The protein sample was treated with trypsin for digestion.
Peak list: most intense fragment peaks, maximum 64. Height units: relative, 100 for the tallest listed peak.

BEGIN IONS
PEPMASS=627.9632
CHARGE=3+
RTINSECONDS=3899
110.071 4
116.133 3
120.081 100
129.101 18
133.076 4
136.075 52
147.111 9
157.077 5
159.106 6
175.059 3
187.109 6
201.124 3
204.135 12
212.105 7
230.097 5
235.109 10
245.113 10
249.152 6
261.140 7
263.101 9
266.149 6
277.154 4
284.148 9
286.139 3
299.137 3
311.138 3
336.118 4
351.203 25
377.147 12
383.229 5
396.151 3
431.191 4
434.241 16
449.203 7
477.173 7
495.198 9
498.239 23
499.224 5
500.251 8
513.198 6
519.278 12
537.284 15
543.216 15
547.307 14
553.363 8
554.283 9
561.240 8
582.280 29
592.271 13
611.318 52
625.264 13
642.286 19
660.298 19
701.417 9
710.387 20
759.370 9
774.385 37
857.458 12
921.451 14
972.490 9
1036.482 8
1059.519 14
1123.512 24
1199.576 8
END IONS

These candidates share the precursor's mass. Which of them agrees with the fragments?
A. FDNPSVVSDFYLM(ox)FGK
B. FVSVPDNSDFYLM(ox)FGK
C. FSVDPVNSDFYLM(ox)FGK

FDNPSVVSDFYLM(ox)FGK, listed as A.

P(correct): 0.99
What each peak is:
147.111	y1
204.135	y2
351.203	y3
498.239	y4
611.318	y5
774.385	y6
921.451	y7
1036.482	y8
1123.512	y9
263.101	b2
377.147	b3
561.240	b5
660.298	b6
759.370	b7
129.101	y1-H2O
187.109	y2-NH3
434.241	y4-CH4SO
710.387	y6-CH4SO
857.458	y7-CH4SO
1059.519	y9-CH4SO
543.216	b5-H2O
642.286	b6-H2O
235.109	a2
212.105	int. NP
277.154	int. YL
299.137	int. NPS
311.138	int. FY
383.229	int. PSVV
449.203	int. VSDF
513.198	int. SDFY
120.081	immonium F
136.075	immonium Y